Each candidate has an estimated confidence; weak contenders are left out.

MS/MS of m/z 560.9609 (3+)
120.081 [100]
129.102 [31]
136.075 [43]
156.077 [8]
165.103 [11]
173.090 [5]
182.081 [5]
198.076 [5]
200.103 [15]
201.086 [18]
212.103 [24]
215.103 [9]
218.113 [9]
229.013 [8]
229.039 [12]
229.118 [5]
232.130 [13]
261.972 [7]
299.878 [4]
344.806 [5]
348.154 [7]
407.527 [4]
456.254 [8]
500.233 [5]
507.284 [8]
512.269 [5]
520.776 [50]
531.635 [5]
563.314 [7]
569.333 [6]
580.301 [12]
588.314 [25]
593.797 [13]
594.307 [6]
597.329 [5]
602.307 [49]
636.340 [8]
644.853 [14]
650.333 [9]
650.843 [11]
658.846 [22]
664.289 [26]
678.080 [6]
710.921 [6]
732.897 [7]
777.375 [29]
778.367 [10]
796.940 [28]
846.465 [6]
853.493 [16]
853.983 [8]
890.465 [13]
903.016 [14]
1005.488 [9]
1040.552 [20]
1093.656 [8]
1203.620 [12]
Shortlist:
  KLRLNDGNEYLFQA, probability 90%
Modifications: none | Formula: C75H117N21O23 | Monoisotopic mass: 1679.8631 Da | Precursor error: -1.3 ppm | Cleavages seen: 5 of 13 | Organism: Homo sapiens
Identified fragments:
imm(F): 120.081
b9++: 520.776
b10++: 602.307
imm(Y): 136.075
b11++: 658.846
b9: 1040.552
y2-NH3: 201.086
y2-H2O: 200.103
b10-NH3++: 593.797
b10: 1203.620
y2: 218.113
b11-NH3++: 650.333
b8++: 456.254
y3-NH3: 348.154
b9-NH3++: 512.269

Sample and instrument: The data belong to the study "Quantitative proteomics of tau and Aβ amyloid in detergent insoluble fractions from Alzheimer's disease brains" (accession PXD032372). Species sampled: Homo sapiens. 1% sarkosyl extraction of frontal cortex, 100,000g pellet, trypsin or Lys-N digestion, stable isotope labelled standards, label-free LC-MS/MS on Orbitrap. The sample: material: frontal cortex; clinical group: Alzheimer's disease. enzyme=Lys-N. Acquired on Orbitrap Eclipse with HCD.